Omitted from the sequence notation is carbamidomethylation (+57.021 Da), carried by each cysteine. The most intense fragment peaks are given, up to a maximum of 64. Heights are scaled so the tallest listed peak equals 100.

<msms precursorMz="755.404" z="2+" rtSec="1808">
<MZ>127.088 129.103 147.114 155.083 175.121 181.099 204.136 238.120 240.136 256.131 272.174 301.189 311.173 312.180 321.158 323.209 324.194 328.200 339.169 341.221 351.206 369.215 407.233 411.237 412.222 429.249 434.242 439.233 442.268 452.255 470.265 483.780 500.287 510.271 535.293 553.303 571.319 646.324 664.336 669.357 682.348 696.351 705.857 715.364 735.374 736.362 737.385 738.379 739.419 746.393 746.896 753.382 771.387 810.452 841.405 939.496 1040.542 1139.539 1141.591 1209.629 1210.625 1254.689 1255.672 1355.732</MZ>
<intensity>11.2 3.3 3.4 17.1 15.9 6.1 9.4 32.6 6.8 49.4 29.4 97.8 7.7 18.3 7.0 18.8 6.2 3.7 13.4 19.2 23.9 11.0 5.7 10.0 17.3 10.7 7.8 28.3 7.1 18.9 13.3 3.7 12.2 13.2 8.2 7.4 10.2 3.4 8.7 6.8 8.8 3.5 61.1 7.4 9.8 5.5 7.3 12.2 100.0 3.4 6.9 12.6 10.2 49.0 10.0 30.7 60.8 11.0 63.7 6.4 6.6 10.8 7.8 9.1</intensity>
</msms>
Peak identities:
- y1 +K, 147.114
- y2 +G, 204.136
- y3 +P, 301.189
- y4 +Q, 429.249
- y5 +A, 500.287
- y8 +PAA, 739.419
- y9 +A, 810.452
- y11 +TE, 1040.542
- y12 +T, 1141.591
- y13 +L, 1254.689
- y14 +T, 1355.732
- b2 +GP, 155.083
- b3 +T, 256.131
- b4 +L, 369.215
- b5 +T, 470.265
- b6 +T, 571.319
- b8 +EA, 771.387
- b10 +PA, 939.496
- b13 +AAQ, 1209.629
- y1-H2O, 129.103
- y4-H2O, 411.237
- y4-NH3, 412.222
- y14-H2O++, 669.357
- b3-H2O, 238.120
- b4-H2O, 351.206
- b5-H2O, 452.255
- b6-H2O, 553.303
- b7-H2O, 682.348
- b8-H2O, 753.382
- a2, 127.088
- a4, 341.221
- a5, 442.268
- precursor-H2O++, 746.393
- precursor-NH3++, 746.896
- int APA, 240.136
- int APAA, 311.173
- int PAAAQ, 439.233
- b13 isotope, 1210.625
Proposed peptide: GPTLTTEAPAAAQPGK - 99%
Modifications: none
Bond coverage: 13 of 15

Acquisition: Material from Homo sapiens was analysed. The experiment used HCD for fragmentation.